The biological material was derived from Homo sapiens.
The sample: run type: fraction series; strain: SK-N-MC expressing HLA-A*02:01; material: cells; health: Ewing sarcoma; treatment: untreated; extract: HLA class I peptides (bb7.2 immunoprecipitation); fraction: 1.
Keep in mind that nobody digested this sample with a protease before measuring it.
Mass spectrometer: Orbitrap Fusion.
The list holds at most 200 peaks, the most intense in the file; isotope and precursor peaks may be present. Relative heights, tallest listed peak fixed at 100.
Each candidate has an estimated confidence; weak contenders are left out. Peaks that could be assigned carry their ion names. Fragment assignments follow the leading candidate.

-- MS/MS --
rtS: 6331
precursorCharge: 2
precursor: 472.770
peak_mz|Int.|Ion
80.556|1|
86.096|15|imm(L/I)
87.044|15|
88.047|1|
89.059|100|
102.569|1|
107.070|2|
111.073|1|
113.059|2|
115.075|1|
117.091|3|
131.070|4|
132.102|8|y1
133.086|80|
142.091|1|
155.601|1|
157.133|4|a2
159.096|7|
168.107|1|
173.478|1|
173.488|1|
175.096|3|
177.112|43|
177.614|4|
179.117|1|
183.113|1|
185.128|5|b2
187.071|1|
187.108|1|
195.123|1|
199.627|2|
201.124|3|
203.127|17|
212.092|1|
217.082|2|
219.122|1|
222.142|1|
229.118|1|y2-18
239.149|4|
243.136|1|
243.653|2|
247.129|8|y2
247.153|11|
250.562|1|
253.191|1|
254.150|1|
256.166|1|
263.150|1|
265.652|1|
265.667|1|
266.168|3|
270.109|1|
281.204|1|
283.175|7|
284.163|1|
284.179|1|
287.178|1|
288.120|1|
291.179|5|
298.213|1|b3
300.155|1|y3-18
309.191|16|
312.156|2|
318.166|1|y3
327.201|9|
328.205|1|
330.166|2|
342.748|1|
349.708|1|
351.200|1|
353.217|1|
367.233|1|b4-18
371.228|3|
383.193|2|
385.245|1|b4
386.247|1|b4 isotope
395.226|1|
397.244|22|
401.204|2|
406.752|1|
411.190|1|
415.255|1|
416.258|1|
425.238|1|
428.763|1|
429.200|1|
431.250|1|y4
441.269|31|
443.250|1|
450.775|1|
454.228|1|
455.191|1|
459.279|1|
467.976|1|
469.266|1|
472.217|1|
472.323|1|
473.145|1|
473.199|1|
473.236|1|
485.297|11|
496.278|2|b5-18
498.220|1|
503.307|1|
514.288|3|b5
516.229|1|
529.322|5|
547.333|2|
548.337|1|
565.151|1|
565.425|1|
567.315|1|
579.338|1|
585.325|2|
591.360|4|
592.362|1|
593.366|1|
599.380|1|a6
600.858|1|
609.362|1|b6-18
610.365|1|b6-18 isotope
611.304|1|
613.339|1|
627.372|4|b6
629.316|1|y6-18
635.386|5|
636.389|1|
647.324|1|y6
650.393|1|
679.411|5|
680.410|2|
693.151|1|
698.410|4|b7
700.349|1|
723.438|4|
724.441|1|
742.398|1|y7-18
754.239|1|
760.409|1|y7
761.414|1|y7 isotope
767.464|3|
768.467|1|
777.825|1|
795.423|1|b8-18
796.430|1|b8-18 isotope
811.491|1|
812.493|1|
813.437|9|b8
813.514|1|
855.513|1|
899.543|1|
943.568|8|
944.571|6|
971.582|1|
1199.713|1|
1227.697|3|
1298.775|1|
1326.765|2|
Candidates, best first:
1) ALLSELADL 90%
Modifications: none; Elemental formula: C42H73N9O15; Theoretical neutral mass: 943.5226 Da; Share of listed intensity explained: 13%; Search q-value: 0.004; From protein: BAH and coiled-coil domain-containing protein 1 (BAHCC1, Q9P281); Neutral mass: 943.525 Da; Order taken from the database: A1-L2